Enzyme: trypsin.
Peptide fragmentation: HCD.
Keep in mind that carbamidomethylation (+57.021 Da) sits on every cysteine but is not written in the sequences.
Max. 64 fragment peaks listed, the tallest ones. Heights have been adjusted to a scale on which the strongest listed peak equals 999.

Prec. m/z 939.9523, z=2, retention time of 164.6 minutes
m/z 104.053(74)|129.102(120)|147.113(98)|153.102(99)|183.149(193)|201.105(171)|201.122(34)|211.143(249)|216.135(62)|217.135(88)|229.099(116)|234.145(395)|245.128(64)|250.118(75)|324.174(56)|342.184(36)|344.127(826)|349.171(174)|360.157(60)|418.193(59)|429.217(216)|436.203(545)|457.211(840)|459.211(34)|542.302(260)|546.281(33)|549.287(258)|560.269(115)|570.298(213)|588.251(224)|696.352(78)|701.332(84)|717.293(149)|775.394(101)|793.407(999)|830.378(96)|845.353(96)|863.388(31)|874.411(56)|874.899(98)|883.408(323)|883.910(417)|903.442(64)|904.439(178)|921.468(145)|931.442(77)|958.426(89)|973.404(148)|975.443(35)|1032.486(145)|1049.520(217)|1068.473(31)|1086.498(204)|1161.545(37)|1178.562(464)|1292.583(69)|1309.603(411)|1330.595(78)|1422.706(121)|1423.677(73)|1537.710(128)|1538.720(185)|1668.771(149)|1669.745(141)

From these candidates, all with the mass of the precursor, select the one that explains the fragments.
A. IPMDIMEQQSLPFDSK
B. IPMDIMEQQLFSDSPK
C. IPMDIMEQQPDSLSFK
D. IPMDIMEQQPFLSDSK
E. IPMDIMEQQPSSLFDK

IPMDIMEQQPFLSDSK, candidate D.

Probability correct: 0.99
Fragment assignments: immonium M at 104.05; y(1)-H2O+ at 129.10; y(1)+ at 147.11; a(2)+ at 183.15; internal PM-CO at 201.11; internal LS at 201.12; b(2)+ at 211.14; y(2)-H2O+ at 216.14; internal PF-CO at 217.14; internal PM at 229.10; y(2)+ at 234.15; internal PF at 245.13; b(3)-H2O+ at 324.17; b(3)+ at 342.18; internal PMD at 344.13; y(3)+ at 349.17; internal MDI at 360.16; y(4)-H2O+ at 418.19; a(4)+ at 429.22; y(4)+ at 436.20; b(4)+ at 457.21; a(5)+ at 542.30; y(5)+ at 549.29; internal PFLSD at 560.27; b(5)+ at 570.30; internal PMDIM at 588.25; y(6)+ at 696.35; b(6)+ at 701.33; internal PMDIME at 717.29; y(7)-H2O+ at 775.39; y(7)+ at 793.41; b(7)+ at 830.38; y(15)-H2O++ at 874.41; y(15)-NH3++ at 874.90; y(15)++ at 883.41; y(15)++ 13C at 883.91; y(8)-H2O+ at 903.44; y(8)-NH3+ at 904.44; y(8)+ at 921.47; prec-NH3++ at 931.44; b(8)+ at 958.43; y(9)-NH3+ at 1032.49; y(9)+ at 1049.52; b(9)-H2O+ at 1068.47; b(9)+ at 1086.50; y(10)-NH3+ at 1161.55; y(10)+ at 1178.56; y(11)-NH3+ at 1292.58; y(11)+ at 1309.60; b(11)+ at 1330.60; y(12)+ at 1422.71; y(13)+ at 1537.71; y(13)+ 13C at 1538.72; y(14)+ at 1668.77